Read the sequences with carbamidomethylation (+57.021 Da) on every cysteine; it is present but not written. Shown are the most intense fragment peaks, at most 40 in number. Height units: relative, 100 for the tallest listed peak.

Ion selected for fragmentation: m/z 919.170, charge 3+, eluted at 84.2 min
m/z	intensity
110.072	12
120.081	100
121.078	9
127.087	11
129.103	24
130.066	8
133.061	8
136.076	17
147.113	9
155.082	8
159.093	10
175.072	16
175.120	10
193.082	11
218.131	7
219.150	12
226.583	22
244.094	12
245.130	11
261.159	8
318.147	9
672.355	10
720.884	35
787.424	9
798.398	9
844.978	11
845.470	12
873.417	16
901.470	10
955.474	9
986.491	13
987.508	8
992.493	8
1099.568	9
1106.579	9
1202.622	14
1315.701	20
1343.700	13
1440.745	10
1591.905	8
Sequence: FVLITVHDYNLPPFILSNGYFTGK
Probability: 0.90
Modifications: none | Molecular formula: C134H195N29O34 | Bonds covered: 7 of 23 | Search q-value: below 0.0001 | Precursor neutral mass: 2754.488 Da
Explained peaks: imm. H = 110.072, imm. F = 120.081, y1-H2O = 129.103, imm. Y = 136.076, y1 = 147.113, a2 = 219.150, internal PF = 245.130, internal FI = 261.159, y12 2+ = 672.355, y13 2+ = 720.884, y8 = 873.417, y9 = 986.491, y10 = 1099.568, b10 = 1202.622, b11 = 1315.701, y12 = 1343.700, y13 = 1440.745

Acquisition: Sample organism: Arabidopsis thaliana. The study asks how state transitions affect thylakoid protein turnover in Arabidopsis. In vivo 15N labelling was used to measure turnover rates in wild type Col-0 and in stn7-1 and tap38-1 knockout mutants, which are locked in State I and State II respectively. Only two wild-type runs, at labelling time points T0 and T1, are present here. Sample details: strain: Col-0; genotype: wild type; treatment: 15N metabolic labelling. The sample was digested using trypsin. Measured on Orbitrap Exploris 240 (HCD).